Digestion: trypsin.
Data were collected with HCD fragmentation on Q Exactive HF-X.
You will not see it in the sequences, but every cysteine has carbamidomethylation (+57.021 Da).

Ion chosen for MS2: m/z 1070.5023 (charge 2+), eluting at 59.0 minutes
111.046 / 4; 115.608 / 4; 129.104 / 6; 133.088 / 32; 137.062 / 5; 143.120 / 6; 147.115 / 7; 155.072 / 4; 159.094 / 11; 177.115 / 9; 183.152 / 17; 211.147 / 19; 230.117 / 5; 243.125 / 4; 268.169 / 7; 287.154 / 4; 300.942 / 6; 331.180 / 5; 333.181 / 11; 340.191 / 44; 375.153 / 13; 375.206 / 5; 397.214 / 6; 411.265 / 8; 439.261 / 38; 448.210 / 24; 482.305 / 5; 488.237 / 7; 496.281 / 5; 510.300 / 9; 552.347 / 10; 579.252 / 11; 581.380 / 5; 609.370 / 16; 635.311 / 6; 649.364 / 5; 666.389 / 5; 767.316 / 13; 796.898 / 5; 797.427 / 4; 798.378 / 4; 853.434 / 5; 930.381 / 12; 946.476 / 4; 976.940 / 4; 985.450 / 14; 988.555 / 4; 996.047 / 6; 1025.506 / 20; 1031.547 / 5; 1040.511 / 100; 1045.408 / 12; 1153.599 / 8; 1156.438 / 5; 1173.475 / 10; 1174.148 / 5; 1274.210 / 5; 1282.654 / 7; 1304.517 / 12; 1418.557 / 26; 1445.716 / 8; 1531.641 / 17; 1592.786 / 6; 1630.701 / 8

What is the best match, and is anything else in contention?
1) GIPLEVINMQDYGMMN[Deamidated]GEK: high

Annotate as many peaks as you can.
340.191: int(PLE); 439.261: int(PLEV); 1418.557: y12; 448.210: y4; 1531.641: y13; 609.370: b6; 985.450: y17^2; 767.316: y7; 1304.517: y11; 930.381: y8; 1045.408: y9; 579.252: y5; 333.181: y3; 552.347: int(PLEVI); 1173.475: y10; 510.300: b5; 1630.701: y14; 268.169: b3; 147.115: y1; 129.104: y1-H2O; 143.120: a2; 666.389: int(PLEVIN); 482.305: a5; 1156.438: y10-NH3; 976.940: y17-NH3^2

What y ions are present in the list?
y1, y3, y4, y5, y7, y8, y9, y10, y11, y12, y13, y14 and y17.

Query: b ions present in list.
b3, b5 and b6.